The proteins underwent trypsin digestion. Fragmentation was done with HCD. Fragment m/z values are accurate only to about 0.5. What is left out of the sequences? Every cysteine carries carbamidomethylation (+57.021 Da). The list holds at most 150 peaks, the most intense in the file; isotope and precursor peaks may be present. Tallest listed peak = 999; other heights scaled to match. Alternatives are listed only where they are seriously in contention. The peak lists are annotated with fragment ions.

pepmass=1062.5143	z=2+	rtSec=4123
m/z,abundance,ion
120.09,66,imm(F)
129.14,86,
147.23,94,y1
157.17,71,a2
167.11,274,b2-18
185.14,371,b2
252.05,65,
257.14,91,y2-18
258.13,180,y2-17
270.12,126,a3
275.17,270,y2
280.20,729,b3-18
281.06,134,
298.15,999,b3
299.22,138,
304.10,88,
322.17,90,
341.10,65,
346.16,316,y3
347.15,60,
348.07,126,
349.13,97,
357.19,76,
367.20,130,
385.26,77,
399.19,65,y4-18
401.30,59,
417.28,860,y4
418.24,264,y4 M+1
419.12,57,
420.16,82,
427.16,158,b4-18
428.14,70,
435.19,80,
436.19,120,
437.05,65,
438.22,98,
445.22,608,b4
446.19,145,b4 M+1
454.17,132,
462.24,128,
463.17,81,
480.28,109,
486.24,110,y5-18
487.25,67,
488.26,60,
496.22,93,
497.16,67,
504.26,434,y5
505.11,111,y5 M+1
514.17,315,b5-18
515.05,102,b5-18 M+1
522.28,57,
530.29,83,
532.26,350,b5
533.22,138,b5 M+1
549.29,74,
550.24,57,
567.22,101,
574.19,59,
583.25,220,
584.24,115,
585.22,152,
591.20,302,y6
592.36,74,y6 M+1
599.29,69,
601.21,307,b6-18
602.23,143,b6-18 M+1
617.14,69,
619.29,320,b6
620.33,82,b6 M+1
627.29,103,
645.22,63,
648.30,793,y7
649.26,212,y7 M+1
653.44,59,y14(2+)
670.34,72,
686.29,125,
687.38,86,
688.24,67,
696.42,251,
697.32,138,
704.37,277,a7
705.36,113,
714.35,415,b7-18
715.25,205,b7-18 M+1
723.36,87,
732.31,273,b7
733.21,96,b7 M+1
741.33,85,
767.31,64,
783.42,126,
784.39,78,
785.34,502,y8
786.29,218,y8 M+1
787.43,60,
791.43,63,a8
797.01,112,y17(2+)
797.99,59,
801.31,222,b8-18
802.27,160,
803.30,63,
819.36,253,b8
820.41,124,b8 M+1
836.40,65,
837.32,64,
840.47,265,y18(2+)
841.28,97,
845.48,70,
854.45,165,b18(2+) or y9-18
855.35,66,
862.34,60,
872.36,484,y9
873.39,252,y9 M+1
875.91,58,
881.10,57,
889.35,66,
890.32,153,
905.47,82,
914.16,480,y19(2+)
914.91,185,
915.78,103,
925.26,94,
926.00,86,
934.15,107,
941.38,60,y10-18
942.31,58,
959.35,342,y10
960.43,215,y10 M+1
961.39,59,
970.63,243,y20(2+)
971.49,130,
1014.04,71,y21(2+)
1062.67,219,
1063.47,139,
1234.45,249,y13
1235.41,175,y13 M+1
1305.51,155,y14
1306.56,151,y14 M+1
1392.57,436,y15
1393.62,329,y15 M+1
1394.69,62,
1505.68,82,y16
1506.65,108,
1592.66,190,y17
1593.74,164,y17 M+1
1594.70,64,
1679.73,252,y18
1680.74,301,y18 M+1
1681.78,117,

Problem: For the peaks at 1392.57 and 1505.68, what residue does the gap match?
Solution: Gap of 113.11 observed, consistent with residue mass 113.08 for leucine or isoleucine (L/I).

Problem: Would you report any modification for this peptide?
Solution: No modification to report.

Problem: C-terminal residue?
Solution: Lysine (K)

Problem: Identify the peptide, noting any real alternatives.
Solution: PSLFSSLSASSTSSHGSSAAQK
Match confidence: confident, 98%
Alternative assignments: none found